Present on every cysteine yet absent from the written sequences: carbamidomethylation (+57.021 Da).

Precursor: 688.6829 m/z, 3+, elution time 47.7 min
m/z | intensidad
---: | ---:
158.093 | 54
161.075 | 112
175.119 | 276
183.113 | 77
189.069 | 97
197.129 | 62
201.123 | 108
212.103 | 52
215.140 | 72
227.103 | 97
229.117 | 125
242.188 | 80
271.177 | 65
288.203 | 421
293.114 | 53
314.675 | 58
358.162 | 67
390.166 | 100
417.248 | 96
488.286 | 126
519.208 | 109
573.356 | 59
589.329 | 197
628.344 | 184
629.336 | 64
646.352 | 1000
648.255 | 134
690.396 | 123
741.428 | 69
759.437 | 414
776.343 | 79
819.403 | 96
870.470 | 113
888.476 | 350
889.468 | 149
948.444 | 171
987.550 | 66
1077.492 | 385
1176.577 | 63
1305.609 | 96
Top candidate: GMLKPEYEEVELGTAEIR, very high
Calculated mass: 2063.0245 Da | Matched intensity: 89% | Observed mass: 2063.027 Da | Residues the ladder does not order: G1-M2, L3-Y7
Explained peaks:
- 158.093: y1-NH3
- 161.075: a2
- 175.119: y1
- 189.069: b2
- 201.123: internal EV-CO
- 227.103: internal PE
- 229.117: internal EV
- 242.188: internal LK
- 271.177: y2-NH3
- 288.203: y2
- 293.114: internal EY
- 314.675: y6-H2O++
- 358.162: internal EEV
- 390.166: internal PEY
- 417.248: y3
- 488.286: y4
- 519.208: internal PEYE
- 589.329: y5
- 628.344: y6-H2O
- 629.336: y6-NH3
- 646.352: y6
- 648.255: internal PEYEE
- 741.428: y7-H2O
- 759.437: y7
- 819.403: b7
- 870.470: y8-H2O
- 888.476: y8
- 948.444: b8
- 987.550: y9
- 1077.492: b9
- 1176.577: b10
- 1305.609: b11

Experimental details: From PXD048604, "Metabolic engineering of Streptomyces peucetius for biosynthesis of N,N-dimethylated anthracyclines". The material is from Streptomyces peucetius subsp. caesius. Protease used: trypsin. The measurements used Q Exactive HF as the mass spectrometer and HCD for fragmentation.